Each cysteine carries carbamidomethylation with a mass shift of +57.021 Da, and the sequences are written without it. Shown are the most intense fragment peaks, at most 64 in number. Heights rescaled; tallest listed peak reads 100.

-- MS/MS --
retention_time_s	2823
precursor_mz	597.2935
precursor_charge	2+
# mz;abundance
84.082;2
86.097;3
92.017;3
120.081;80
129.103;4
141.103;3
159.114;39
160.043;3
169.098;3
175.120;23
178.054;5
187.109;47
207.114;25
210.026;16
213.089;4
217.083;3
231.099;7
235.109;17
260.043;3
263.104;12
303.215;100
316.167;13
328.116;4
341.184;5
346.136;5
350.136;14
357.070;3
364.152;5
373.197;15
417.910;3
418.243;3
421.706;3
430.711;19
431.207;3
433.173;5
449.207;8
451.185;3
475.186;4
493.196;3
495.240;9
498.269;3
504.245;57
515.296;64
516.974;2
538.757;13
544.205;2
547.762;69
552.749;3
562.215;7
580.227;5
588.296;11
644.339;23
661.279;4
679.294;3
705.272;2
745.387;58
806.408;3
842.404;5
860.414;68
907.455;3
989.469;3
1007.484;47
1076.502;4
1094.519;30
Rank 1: VSFDTEPDKR (confidence 99%)
Calculated monoisotopic mass: 1192.5724 Da; Matched intensity: 91%; Residues the ladder does not order: none
Labelled peaks:
84.082	immonium K-17
120.081	immonium F
159.114	a2
169.098	b2-18
175.120	y1
187.109	b2
207.114	int(SF-28)
213.089	int(PD)
217.083	int(DT)
231.099	int(TE)
235.109	int(SF)
263.104	int(FD)
303.215	y2
316.167	b3-18
341.184	int(PDK)
350.136	int(SFD)
364.152	int(FDT)
373.197	y6^2
418.243	y3
421.706	y7-18^2
430.711	y7^2
449.207	b4
451.185	int(SFDT)
493.196	int(FDTE)
495.240	y8-18^2
498.269	y4-17
504.245	y8^2
515.296	y4
538.757	y9-18^2
547.762	y9^2
588.296	prec-18^2
644.339	y5
679.294	b6
745.387	y6
842.404	y7-18
860.414	y7
989.469	y8-18
1007.484	y8
1076.502	y9-18
1094.519	y9

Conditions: The digestion used trypsin. Data were collected on Q Exactive.